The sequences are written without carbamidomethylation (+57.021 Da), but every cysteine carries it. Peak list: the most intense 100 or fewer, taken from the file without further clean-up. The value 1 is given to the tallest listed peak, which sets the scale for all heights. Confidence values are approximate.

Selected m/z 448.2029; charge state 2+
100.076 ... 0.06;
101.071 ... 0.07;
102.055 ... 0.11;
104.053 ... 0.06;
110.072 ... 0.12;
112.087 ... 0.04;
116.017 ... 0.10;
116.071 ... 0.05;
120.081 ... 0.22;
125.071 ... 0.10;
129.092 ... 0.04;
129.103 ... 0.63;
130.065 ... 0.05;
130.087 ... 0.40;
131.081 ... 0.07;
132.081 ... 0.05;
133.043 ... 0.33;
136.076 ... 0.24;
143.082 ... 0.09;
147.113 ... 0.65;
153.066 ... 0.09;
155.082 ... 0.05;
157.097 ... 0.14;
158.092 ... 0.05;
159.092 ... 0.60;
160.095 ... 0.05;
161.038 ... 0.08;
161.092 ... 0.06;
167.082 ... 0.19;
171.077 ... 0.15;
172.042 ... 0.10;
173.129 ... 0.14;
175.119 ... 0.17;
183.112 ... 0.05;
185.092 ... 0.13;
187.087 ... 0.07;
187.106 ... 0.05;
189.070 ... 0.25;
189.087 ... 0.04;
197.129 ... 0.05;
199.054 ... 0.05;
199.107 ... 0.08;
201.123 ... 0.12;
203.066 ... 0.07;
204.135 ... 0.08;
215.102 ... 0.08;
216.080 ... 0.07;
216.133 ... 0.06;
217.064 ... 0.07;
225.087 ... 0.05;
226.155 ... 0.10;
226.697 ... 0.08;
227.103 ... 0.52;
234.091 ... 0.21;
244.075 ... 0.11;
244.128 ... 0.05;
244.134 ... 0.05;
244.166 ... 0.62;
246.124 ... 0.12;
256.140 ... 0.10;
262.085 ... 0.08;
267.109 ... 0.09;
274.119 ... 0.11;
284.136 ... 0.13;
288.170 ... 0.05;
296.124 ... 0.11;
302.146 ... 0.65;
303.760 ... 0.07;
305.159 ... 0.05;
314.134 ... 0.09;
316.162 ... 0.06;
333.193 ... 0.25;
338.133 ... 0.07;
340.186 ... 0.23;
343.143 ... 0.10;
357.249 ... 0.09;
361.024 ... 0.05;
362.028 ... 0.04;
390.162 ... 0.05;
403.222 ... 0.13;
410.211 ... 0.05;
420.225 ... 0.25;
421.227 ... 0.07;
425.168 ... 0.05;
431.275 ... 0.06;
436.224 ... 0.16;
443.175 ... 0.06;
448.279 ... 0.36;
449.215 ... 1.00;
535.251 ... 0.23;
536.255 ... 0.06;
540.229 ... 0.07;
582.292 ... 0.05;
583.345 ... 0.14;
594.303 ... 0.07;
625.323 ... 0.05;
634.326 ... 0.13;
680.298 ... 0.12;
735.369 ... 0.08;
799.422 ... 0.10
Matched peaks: 129.103 [y1-H2O+] | 130.087 [y1-NH3+] | 133.043 [a1+] | 147.113 [y1+] | 159.092 [W immonium] | 160.095 [W immonium 13C] | 234.091 [a2+] | 244.075 [b2-H2O+] | 262.085 [b2+] | 333.193 [y2+] | 343.143 [b3-H2O+] | 420.225 [y3+] | 421.227 [y3+ 13C] | 535.251 [y4+] | 536.255 [y4+ 13C] | 634.326 [y5+] | 735.369 [y6+]
Possible peptides:
- CTVDSWK 0.99
Modifications: only the fixed ones
Elemental formula: C38H58N10O13S
Monoisotopic mass: 894.3906 Da
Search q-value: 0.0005
Protein: Protein transport protein Sec31A (Sec31, A0A0B4LEZ1)
Protein's organism: Drosophila melanogaster
Order not fixed by the main ion series: none

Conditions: The biological material was derived from Drosophila melanogaster. Recorded for this sample: extract: affinity pull-down. The sample was digested using trypsin. Mass spectrometer Q Exactive, fragmentation HCD.